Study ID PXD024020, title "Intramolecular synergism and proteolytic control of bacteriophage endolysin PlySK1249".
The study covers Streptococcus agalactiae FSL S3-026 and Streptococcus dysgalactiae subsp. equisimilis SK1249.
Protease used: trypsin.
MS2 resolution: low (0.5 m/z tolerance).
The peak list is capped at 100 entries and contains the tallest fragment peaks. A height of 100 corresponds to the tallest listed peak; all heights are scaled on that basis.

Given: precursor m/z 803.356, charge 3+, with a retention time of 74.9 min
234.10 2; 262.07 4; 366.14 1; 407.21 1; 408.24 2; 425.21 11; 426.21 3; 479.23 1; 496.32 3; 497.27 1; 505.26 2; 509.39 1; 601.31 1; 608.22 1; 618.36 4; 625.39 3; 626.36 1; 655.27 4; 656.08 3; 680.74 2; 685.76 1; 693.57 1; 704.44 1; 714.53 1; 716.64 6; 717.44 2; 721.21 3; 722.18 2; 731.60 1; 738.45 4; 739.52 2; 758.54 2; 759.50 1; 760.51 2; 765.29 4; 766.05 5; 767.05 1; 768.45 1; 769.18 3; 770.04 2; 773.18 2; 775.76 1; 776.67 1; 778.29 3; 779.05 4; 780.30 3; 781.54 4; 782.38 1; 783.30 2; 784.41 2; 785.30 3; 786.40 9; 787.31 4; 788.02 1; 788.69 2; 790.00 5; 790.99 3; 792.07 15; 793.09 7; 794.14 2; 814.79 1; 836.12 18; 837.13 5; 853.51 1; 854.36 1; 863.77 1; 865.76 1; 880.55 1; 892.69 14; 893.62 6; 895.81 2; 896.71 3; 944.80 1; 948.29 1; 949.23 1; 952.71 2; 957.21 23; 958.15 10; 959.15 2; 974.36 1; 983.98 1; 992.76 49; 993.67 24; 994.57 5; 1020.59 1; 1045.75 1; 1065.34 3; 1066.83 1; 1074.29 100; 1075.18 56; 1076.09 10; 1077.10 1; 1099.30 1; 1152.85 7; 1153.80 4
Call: NFYAELDDMYEHVYLNESR
Conf.: 99%
Other candidates: none
Chemical formula: C107H150N26O36S | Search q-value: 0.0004 | Observed mass: 2407.046 Da
What each peak is: y5 at 618.36, y6 at 781.54, y10 2+ at 655.27, y12 2+ at 778.29, y13 2+ at 836.12, y14 2+ at 892.69, y15 2+ at 957.21, y16 2+ at 992.76, b3 at 425.21, b4 at 496.32, b5 at 625.39, b6 at 738.45, b14 2+ at 895.81, y17 2+ or b17 2+ at 1074.29, b3 M+1 at 426.21, b4 M+1 at 497.27, b5 M+1 at 626.36, b6 M+1 at 739.52, y6 M+1 at 782.38